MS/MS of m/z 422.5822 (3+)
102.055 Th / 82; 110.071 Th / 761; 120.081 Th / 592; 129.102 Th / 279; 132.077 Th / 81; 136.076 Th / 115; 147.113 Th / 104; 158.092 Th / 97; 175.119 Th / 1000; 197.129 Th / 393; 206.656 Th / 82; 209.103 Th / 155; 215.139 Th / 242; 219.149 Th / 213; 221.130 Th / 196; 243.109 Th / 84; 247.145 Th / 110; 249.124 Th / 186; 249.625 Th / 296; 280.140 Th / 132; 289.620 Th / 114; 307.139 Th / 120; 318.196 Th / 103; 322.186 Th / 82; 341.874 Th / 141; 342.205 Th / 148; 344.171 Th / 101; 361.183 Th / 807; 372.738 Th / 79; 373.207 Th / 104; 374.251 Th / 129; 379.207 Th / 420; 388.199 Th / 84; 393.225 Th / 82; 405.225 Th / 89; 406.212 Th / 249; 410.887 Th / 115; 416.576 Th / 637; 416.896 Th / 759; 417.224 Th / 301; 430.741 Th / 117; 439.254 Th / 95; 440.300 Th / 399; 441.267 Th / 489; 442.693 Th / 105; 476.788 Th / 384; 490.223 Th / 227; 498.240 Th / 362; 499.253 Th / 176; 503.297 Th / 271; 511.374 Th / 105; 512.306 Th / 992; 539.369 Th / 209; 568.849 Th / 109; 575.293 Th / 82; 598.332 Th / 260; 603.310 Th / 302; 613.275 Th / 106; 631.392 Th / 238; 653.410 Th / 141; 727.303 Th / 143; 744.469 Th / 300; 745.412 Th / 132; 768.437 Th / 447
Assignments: 175.119 [y1 +R], 374.251 [y3 +AK], 503.297 [y4 +E], 631.392 [y5 +K], 744.469 [y6 +L], 372.738 [y6++], 441.267 [y7++ +H], 476.788 [y8++ +A], 318.196 [y8+++], 512.306 [y9++ +A], 341.874 [y9+++], 568.849 [y10++ +L], 158.092 [y1-NH3], 102.055 [a1], 215.139 [a2], 416.576 [p-H2O+++], 280.140 [int(AAH)], 322.186 [int(AHL)], 393.225 [int(LAAH)], 110.071 [Imm-H], 342.205 [y9+++ isotope]
Putative IDs:
- ELAAHLKEAKR, probability 99%
Mods: none
Molecular formula: C55H96N18O16
Theoretical neutral mass: 1264.7252 Da
Mass error: -0.3 ppm
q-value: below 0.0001
Protein match: Alpha/beta hydrolase (Amuc_0194, B2UM89)
Residues: 70-80
Organism: Akkermansia muciniphila
Stretches of unproven order: A9-K10
Another precursor seems to contribute: VRALVNDHGER (3+, m/z 422.56): 361.183 [y3], 440.300 [b4], 498.240 [y4], 539.369 [b5], 653.410 [b6], 768.437 [b7]

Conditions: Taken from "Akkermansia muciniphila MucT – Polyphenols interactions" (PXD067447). Organism: Akkermansia muciniphila ATCC BAA-835. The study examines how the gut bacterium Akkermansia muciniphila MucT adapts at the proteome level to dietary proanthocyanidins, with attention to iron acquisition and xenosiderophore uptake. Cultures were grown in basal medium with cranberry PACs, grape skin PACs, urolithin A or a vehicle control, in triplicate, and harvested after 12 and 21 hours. Proteolytic enzyme: trypsin. Spectra from Orbitrap Exploris 480, fragmentation method HCD.